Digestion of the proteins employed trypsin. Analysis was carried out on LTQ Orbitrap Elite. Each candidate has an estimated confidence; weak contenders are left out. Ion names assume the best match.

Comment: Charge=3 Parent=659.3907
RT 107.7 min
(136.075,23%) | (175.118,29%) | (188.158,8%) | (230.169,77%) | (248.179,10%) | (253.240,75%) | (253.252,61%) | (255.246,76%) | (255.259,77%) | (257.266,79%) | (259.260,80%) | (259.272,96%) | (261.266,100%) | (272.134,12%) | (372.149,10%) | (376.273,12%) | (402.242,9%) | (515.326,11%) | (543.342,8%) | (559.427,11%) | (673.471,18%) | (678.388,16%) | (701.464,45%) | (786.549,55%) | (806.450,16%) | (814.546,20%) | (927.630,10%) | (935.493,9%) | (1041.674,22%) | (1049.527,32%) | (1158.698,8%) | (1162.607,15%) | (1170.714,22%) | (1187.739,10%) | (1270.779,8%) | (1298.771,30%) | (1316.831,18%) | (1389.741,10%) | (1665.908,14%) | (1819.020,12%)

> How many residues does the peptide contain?
The peptide has 12 residues.

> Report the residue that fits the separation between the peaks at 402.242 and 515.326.
The match is leucine or isoleucine (L/I): gap 113.084, residue mass 113.084.

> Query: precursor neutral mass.
Applying (m/z − 1.00728) × 3 yields 1975.150 Da.

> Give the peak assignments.
175.118 -> y(1) +R, 402.242 -> y(3) +LN, 515.326 -> y(4) +I, 678.388 -> y(5) +Y, 806.450 -> y(6) +Q, 935.493 -> y(7) +E, 1049.527 -> y(8) +N, 1162.607 -> y(9) +I, 1389.741 -> y(11) +NI, 701.464 -> b(2) +(tmt)-K(tmt)N, 814.546 -> b(3) +I, 927.630 -> b(4) +I, 1041.674 -> b(5) +N, 1170.714 -> b(6) +E, 1298.771 -> b(7) +Q, 272.134 -> y(2)-NH3, 559.427 -> a(1), 673.471 -> a(2), 786.549 -> a(3), 1270.779 -> a(7), 372.149 -> int. NEQ, 136.075 -> imm(Y), 230.169 -> tag ion

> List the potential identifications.
(tmt)-K(tmt)NIINEQYILNR
How sure: 99%
Runners-up: n/a

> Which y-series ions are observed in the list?
y1, y3, y4, y5, y6, y7, y8, y9 and y11.

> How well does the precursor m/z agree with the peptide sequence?
By calculation the m/z is 659.3946, which means an error of -5.9 ppm.